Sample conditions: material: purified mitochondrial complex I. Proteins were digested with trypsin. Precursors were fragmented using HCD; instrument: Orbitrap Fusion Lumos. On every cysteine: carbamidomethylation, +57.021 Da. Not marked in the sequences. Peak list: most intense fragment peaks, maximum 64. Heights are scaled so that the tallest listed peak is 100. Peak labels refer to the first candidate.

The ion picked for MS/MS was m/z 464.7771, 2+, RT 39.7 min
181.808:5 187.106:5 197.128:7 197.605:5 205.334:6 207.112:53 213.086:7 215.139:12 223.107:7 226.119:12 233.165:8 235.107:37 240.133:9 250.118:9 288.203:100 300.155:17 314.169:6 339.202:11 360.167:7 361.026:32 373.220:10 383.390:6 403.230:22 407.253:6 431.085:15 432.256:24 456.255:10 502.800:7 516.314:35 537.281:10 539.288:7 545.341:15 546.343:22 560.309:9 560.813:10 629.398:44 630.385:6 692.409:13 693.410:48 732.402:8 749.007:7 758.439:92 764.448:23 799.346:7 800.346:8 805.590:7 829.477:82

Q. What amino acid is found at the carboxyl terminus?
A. Arginine (R)

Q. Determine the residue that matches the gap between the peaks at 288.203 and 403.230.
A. The gap amounts to 115.027; the matching residue is aspartate (D) at residue mass 115.027.

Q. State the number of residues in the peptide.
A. A total of 8 residues.

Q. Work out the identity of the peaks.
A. y2 = 288.203; y3 = 403.230; y4 = 516.314; y5 = 629.398; y6 = 758.439; y7 = 829.477; b3 = 300.155; int(AEL) = 314.169

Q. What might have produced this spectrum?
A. VAELLDLR
Probability correct: 99%
Other candidates: n/a